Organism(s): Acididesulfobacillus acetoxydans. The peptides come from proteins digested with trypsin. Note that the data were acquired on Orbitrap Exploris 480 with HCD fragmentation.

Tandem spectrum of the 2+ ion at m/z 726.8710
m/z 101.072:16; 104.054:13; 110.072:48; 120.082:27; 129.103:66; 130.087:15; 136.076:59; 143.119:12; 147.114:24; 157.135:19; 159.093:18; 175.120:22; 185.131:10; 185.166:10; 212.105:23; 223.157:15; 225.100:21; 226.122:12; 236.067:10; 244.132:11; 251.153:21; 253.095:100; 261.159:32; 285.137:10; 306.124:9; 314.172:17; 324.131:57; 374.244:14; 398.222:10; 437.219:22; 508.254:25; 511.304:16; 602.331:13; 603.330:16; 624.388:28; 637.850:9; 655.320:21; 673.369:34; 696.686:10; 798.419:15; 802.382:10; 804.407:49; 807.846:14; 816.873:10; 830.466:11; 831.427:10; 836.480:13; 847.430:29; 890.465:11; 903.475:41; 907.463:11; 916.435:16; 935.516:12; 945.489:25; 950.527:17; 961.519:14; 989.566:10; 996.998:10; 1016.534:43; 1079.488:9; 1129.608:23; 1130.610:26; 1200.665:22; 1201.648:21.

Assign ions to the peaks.
147.114 y1, 261.159 y2, 374.244 y3, 798.419 y6, 945.489 y7, 1016.534 y8, 1129.608 y9, 1200.665 y10, 253.095 b2, 324.131 b3, 437.219 b4, 508.254 b5, 655.320 b6, 802.382 b7, 916.435 b8, 1079.488 b9, 129.103 y1-H2O, 130.087 y1-NH3, 244.132 y2-NH3, 306.124 b3-H2O, 225.100 a2, 157.135 int. AL-CO, 185.131 int. AL, 110.072 immonium H, 120.082 immonium F, 136.076 immonium Y

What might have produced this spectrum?
DHALAFFNYLNK, confident, 99%
Likely also present: HIFILPNNPNIVMAAEQVR, 3+, precursor 726.07. Ions: 175.120 y1, 251.153 b2, 398.222 b3, 511.304 b4, 602.331 y5, 624.388 b5, 673.369 y6, 804.407 y7, 903.475 y8, 1130.610 y10